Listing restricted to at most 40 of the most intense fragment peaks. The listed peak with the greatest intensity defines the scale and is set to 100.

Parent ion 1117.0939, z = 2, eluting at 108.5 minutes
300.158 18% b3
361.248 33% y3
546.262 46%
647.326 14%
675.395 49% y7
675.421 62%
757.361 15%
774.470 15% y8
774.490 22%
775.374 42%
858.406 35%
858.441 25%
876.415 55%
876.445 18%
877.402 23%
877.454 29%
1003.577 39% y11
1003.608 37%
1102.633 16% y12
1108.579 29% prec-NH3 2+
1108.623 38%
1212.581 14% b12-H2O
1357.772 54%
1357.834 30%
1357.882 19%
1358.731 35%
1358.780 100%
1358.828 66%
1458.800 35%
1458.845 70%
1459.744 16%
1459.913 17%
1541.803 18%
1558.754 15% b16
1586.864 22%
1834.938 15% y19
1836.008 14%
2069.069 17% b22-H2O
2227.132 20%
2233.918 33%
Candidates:
1. ADIVMTQTPSSVSAAVGGTVTIK (confidence 90%)
Theoretical neutral mass: 2232.1671 Da
Mass error: +2.7 ppm
Matched intensity: 20%

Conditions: The sample derives from Mus musculus. The sample: strain: K562; material: cells; extract: CBP pull-down. Digestion enzyme: trypsin. Instrument: TripleTOF 5600.